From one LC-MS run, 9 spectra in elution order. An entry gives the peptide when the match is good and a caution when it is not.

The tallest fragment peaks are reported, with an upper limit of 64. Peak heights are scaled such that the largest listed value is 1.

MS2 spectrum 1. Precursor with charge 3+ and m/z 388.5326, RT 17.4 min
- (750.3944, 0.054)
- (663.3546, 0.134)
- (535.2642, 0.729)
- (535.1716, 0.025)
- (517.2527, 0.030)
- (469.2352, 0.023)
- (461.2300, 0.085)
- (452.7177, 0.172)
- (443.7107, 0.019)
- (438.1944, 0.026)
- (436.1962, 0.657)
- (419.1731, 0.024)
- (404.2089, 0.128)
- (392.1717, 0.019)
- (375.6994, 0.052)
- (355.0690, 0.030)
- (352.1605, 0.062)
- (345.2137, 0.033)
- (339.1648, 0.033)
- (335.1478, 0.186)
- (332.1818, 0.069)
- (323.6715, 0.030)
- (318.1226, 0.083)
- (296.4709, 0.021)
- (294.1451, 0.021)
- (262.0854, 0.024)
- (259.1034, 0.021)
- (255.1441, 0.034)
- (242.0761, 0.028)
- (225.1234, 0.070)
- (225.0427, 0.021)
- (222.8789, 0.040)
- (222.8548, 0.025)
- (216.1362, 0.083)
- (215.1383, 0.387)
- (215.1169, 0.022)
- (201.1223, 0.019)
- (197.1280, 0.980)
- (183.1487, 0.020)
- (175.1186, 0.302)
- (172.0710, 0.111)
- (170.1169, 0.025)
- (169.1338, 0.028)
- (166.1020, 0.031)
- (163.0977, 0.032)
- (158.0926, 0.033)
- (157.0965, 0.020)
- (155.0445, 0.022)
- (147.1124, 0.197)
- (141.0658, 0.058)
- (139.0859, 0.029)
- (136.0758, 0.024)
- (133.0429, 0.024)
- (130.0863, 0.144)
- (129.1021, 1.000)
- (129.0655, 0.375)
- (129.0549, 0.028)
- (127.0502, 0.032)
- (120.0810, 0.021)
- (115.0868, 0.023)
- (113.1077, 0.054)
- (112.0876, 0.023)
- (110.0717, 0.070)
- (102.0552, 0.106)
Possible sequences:
  EINGSKVTC[+57.0215]R - confident, 99%
Matched peaks: 102.06 (a1), 112.09 (R-NH3 immonium), 133.04 (C(cam) immonium), 158.09 (y1-NH3), 172.07 (internal-NG), 175.12 (y1), 201.12 (internal-VT), 215.14 (a2), 225.12 (b2-H2O), 259.10 (internal-NGS), 262.09 (internal-TC[+57.0215]), 318.12 (y2-NH3), 323.67 (y5-NH3++), 332.18 (y5++), 335.15 (y2), 339.16 (b3-H2O), 375.70 (y6++), 404.21 (y7++), 419.17 (y3-NH3), 436.20 (y3), 452.72 (y8-NH3++), 461.23 (y8++), 517.25 (y4-H2O), 535.26 (y4), 663.35 (y5), 750.39 (y6)

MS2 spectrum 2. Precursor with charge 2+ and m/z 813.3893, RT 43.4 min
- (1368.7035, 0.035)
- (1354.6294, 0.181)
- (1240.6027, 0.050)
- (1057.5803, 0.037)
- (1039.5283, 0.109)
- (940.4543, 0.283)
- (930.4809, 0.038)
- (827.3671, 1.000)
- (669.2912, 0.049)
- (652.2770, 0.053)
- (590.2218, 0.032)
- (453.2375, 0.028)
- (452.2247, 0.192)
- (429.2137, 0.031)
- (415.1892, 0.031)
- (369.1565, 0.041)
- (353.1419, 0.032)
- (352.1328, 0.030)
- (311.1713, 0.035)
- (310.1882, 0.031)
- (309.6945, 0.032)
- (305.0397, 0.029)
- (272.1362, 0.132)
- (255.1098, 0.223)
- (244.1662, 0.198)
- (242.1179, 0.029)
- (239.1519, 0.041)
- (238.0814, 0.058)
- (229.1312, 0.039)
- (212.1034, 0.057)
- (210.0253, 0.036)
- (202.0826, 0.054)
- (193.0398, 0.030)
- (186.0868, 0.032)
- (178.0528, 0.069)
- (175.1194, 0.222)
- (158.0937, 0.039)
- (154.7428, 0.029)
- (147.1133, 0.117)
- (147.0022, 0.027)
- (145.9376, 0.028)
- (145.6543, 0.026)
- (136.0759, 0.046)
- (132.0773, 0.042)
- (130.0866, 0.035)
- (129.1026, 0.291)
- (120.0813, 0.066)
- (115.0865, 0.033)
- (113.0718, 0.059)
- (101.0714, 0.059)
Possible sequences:
  N[+0.9840]RNSNVIPYDYNR - tentative, 55%
  NR[+0.9840]NSNVIPYDYNR - tentative, 45%
Positional isomers that this scan does not fully resolve.
Matched peaks (first sequence): 136.08 (Y immonium), 158.09 (y1-NH3), 175.12 (y1), 202.08 (internal-NS), 255.11 (b2-NH3), 272.14 (b2), 369.16 (b3-NH3), 452.22 (y3), 669.29 (b6-NH3), 827.37 (y6), 940.45 (y7), 1039.53 (y8), 1240.60 (y10), 1354.63 (y11)

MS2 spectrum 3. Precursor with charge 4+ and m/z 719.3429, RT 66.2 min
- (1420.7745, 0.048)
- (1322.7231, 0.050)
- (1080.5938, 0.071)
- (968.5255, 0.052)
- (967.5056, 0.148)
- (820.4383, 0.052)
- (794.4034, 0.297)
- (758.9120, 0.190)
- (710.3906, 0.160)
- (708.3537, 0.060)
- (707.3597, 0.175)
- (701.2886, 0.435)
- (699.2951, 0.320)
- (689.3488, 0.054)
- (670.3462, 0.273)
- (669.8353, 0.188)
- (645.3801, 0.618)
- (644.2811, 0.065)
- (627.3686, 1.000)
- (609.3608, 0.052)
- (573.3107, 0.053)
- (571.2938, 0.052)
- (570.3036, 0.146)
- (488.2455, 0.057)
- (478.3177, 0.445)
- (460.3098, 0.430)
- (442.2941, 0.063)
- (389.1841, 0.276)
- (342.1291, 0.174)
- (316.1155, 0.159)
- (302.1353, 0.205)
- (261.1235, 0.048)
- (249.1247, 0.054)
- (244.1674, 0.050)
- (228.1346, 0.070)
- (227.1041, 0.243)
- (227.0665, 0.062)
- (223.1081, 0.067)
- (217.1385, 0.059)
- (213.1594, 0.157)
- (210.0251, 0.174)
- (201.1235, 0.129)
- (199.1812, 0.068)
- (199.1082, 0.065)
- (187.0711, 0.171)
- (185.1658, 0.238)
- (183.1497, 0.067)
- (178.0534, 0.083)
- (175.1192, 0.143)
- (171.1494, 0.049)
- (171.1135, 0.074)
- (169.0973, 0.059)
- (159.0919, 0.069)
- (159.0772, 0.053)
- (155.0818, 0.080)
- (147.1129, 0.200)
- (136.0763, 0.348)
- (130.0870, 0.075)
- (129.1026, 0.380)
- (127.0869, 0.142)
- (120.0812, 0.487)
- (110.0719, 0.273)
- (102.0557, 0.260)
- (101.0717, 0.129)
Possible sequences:
  IGEEQSPEDAEDGPPELLFIHGGHTAK at M+1 - tentative, 60%
  IGEEQ[+0.9840]SPEDAEDGPPELLFIHGGHTAK - doubtful, 30%
The 1 Da shift has two readings: isotope or deamidation.
Matched peaks (first sequence): 101.07 (Q immonium), 102.06 (E immonium), 110.07 (H immonium), 120.08 (F immonium), 129.10 (y1-H2O), 130.09 (y1-NH3), 147.11 (y1), 171.11 (b2), 201.12 (y2-NH3), 316.12 (internal-GEE), 342.13 (internal-PED), 570.30 (y6), 644.28 (b6), 689.35 (y7-H2O), 707.36 (y7), 710.39 (y13++), 758.91 (y14++), 820.44 (y8), 967.51 (y9), 1080.59 (y10), 1322.72 (y12)

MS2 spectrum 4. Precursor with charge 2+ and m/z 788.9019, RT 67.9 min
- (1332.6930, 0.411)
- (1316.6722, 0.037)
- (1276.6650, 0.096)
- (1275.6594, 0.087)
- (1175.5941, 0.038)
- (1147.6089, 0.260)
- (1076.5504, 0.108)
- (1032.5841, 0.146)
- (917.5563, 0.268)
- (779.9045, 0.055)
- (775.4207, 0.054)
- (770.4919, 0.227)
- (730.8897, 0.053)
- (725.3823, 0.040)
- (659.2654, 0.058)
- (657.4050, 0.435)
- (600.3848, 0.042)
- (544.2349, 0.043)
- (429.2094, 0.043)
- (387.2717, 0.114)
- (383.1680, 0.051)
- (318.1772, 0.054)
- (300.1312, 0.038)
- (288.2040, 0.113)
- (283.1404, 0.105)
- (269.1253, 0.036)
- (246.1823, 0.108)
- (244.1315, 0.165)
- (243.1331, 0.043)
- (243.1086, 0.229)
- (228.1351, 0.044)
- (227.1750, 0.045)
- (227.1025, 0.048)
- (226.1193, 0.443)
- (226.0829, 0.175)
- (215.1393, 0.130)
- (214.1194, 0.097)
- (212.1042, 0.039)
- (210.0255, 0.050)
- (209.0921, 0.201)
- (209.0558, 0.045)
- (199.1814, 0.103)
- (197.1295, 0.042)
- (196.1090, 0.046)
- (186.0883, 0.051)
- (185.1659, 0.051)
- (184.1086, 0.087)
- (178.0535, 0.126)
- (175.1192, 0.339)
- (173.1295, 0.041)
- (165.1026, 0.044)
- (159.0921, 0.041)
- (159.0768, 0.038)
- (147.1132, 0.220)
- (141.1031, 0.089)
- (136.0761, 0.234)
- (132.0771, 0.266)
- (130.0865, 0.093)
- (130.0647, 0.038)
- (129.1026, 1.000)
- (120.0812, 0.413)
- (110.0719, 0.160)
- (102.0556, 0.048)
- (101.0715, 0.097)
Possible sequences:
  DKGQDDFLGNVVLR at M+1 - fairly confident, 90%
Matched peaks: 101.07 (Q immonium), 120.08 (F immonium), 175.12 (y1), 186.09 (internal-GQ), 214.12 (internal-NV), 226.12 (b2-H2O), 227.10 (b2-NH3), 244.13 (b2), 283.14 (b3-H2O), 288.20 (y2), 387.27 (y3), 429.21 (b4), 544.23 (b5), 600.38 (y5), 657.41 (y6), 659.27 (b6), 730.89 (y13++), 770.49 (y7), 779.90 (precursor-NH3++), 917.56 (y8), 1032.58 (y9), 1147.61 (y10), 1275.66 (y11), 1276.67 (y11 13C), 1332.69 (y12)

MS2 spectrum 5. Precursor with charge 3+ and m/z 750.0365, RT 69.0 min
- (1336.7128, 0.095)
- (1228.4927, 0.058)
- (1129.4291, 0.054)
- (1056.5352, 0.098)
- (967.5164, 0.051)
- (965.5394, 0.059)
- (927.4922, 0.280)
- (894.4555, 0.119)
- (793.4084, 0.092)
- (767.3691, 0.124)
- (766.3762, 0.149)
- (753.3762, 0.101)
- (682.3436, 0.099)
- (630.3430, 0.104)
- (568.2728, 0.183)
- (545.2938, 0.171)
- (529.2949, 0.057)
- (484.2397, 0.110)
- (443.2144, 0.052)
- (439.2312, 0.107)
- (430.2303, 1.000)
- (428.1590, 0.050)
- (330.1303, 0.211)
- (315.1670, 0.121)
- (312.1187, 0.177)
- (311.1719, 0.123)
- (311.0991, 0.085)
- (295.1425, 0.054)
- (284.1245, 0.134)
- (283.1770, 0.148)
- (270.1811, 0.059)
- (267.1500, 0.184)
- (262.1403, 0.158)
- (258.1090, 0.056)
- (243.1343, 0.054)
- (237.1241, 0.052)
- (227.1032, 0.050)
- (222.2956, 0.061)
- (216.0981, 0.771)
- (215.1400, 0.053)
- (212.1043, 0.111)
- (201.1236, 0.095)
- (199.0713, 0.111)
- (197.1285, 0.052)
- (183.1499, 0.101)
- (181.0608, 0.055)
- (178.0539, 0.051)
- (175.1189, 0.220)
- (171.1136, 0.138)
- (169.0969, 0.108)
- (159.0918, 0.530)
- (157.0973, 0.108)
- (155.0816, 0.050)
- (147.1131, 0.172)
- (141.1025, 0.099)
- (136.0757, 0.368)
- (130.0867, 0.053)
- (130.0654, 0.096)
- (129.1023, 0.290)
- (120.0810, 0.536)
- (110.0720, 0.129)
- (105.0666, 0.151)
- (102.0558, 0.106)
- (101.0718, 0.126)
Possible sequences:
  GDWSVGAPGGVQEITYTVPADK at M+1 - fairly confident, 90%
Matched peaks: 101.07 (Q immonium), 102.06 (E immonium), 129.10 (y1-H2O), 130.09 (y1-NH3), 136.08 (Y immonium), 147.11 (y1), 159.09 (W immonium), 212.10 (internal-PGG), 262.14 (y2), 284.12 (internal-PAD), 311.17 (internal-PGGV), 315.17 (y3-H2O), 428.16 (b4-H2O), 430.23 (y4), 439.23 (internal-PGGVQ), 529.29 (y5), 568.27 (internal-PGGVQE), 630.34 (y6), 793.41 (y7), 894.46 (y8)

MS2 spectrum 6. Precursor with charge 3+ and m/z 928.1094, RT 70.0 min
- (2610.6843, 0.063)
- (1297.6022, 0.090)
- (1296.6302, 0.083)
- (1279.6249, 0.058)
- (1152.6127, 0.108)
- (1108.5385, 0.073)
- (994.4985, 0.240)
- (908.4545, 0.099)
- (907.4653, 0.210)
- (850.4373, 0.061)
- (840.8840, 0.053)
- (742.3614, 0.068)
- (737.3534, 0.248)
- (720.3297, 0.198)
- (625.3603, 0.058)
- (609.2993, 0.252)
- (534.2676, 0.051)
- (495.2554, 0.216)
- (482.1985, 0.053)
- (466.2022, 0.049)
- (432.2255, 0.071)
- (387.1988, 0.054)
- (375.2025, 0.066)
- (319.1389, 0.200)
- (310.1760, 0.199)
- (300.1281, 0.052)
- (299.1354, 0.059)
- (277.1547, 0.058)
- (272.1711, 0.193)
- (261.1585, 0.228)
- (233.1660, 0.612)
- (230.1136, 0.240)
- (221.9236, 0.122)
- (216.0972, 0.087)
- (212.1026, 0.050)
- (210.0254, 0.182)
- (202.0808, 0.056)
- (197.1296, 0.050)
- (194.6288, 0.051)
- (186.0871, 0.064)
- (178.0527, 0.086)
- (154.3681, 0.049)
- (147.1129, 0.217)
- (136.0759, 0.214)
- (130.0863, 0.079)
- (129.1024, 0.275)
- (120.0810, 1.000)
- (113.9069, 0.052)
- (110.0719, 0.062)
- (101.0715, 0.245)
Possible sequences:
  FINGFYLENSATQSTNSGIQNGQYK at M+1 - fairly confident, 90%
Matched peaks: 101.07 (Q immonium), 120.08 (F immonium), 129.10 (y1-H2O), 130.09 (y1-NH3), 136.08 (Y immonium), 147.11 (y1), 186.09 (internal-GQ), 202.08 (internal-NS), 212.10 (internal-TQ-H2O), 216.10 (internal-QS), 230.11 (internal-TQ), 233.17 (a2), 261.16 (b2), 277.15 (internal-YL), 300.13 (internal-QNG), 310.18 (y2), 319.14 (internal-NGF), 375.20 (b3), 432.23 (b4), 495.26 (y4), 609.30 (y5), 720.33 (y6-NH3), 737.35 (y6), 742.36 (b6), 850.44 (y7), 907.47 (y8), 994.50 (y9), 1108.54 (y10), 1296.63 (y12)

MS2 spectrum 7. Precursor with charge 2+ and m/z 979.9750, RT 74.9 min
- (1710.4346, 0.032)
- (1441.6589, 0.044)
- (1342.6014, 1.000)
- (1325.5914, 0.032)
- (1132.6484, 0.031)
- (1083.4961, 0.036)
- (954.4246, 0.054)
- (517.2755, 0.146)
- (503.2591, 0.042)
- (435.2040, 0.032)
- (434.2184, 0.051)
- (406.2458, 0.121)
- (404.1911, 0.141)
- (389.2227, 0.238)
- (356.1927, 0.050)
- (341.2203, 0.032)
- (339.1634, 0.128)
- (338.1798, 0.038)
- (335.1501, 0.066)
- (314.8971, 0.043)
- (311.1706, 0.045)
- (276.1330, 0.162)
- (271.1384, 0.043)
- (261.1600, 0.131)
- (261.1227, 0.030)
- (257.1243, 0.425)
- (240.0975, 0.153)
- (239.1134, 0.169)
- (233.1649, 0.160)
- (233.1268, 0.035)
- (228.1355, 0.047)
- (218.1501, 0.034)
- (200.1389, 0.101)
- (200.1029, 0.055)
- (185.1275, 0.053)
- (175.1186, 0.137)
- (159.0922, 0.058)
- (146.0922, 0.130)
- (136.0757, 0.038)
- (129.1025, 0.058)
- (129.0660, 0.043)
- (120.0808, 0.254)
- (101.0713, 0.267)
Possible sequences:
  LFQQVPYQFC[+57.0215]NVVC[+57.0215]R at M+1 - fairly confident, 90%
Matched peaks: 101.07 (Q immonium), 120.08 (F immonium), 136.08 (Y immonium), 175.12 (y1), 200.14 (internal-QV-CO), 228.14 (internal-QV), 233.13 (internal-PY-CO), 233.16 (a2), 257.12 (internal-QQ), 261.12 (internal-PY), 261.16 (b2), 276.13 (internal-FQ), 335.15 (y2), 356.19 (internal-QQV), 389.22 (b3), 404.19 (internal-FQQ), 434.22 (y3), 503.26 (internal-FQQV), 517.28 (b4), 954.42 (y7), 1325.59 (y10-NH3), 1342.60 (y10), 1441.66 (y11)

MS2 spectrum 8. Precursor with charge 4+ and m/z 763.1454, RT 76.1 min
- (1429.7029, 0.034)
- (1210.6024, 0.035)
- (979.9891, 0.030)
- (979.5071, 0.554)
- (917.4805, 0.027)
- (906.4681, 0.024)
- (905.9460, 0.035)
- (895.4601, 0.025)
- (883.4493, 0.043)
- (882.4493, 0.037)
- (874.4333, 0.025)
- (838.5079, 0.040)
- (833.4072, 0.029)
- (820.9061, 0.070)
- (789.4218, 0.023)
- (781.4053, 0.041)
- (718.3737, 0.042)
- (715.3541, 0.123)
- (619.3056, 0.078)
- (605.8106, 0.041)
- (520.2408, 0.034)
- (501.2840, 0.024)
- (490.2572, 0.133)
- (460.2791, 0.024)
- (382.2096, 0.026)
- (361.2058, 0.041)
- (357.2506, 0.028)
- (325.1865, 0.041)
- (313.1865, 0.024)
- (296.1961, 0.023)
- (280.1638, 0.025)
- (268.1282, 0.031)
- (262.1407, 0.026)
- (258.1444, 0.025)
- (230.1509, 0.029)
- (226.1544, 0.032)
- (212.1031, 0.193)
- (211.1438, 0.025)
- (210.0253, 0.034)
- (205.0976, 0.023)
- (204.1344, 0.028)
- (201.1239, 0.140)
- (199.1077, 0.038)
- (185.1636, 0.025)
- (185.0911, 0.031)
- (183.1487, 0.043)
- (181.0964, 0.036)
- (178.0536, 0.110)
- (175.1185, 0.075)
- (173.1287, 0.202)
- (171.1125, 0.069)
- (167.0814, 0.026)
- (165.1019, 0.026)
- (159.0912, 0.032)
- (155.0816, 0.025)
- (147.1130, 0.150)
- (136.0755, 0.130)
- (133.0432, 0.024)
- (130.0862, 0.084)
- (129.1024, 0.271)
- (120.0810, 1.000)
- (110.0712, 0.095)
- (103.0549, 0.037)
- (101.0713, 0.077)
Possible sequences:
  KPSPIKDSSNEM[+15.9949]VPNLGFIPTSSFVVDK - fairly confident, 90%
Matched peaks: 120.08 (F immonium), 129.10 (y1-H2O), 130.09 (y1-NH3), 147.11 (y1), 167.08 (internal-PS-H2O), 171.11 (internal-LG), 181.10 (internal-PT-H2O), 183.15 (internal-PI-CO), 185.09 (internal-PS), 199.11 (internal-PT), 205.10 (internal-GF), 211.14 (internal-PI), 212.10 (internal-PN), 226.15 (b2), 262.14 (y2), 313.19 (b3), 325.19 (internal-PNL), 361.21 (y3), 382.21 (y7-H2O++), 460.28 (y4), 490.26 (y9++), 520.24 (internal-PTSSF), 619.31 (internal-PTSSFV), 715.35 (b13++), 781.41 (y7), 820.91 (b15++), 882.45 (y8), 905.95 (b17++), 979.51 (y9), 1429.70 (b13)

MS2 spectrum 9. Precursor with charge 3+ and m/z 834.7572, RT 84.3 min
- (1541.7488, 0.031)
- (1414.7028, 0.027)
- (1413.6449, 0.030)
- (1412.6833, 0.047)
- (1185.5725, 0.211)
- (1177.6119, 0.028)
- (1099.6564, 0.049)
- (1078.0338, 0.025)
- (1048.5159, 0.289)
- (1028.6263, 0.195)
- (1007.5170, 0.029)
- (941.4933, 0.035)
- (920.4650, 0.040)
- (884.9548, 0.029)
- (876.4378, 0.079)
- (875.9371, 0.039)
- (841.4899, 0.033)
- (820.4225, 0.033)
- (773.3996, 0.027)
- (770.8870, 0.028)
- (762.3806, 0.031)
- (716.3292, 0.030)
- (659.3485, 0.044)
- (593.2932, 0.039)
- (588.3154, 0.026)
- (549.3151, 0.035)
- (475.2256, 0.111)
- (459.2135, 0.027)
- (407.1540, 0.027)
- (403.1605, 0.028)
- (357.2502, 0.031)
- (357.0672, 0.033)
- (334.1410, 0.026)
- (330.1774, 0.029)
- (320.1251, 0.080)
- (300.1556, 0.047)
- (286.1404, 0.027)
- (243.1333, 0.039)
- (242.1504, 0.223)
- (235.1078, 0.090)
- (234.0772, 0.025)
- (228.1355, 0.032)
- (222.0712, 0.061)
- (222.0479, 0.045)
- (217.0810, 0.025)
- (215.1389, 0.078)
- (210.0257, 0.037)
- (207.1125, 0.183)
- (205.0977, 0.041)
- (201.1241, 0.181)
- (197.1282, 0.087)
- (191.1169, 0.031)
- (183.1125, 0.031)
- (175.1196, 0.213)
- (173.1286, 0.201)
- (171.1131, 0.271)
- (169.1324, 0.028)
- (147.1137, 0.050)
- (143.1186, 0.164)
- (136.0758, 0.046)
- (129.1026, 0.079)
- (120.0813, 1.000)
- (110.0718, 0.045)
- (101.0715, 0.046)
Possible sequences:
  LSFGDTLQVQNIHGAFNALGGADR at M+1 - leaning, 80%
  LSFGDTLQ[+0.9840]VQNIHGAFNALGGADR - doubtful, 10%
Matched peaks (first sequence): 101.07 (Q immonium), 110.07 (H immonium), 120.08 (F immonium), 143.12 (internal-LG-CO), 171.11 (internal-LG), 173.13 (a2), 175.12 (y1), 183.11 (b2-H2O), 197.13 (internal-TL-H2O), 201.12 (b2), 205.10 (internal-FG), 207.11 (internal-SF-CO), 215.14 (internal-TL), 217.08 (internal-DT), 228.14 (internal-QV), 235.11 (internal-SF), 242.15 (internal-LQ), 286.14 (y6-NH3++), 320.13 (internal-FGD), 330.18 (y7++), 407.15 (internal-SFGD), 475.23 (y5), 588.32 (y6), 593.29 (y12++), 659.35 (y7), 762.38 (y15-NH3++), 770.89 (y15++), 773.40 (y8), 820.42 (y16++), 875.94 (y17-NH3++), 876.44 (y17-NH3++ 13C), 920.47 (y9), 1048.52 (y11), 1185.57 (y12), 1412.68 (y14)

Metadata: The sample is from Homo sapiens. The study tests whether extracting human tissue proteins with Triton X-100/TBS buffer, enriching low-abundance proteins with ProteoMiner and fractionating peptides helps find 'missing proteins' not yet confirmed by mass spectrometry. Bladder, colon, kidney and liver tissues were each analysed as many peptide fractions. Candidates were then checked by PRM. Sample conditions: material: colon tissue; method: LC-MS/MS, Q Exactive HF. Peptides were produced with trypsin as the protease. MS2 fragmentation method: HCD.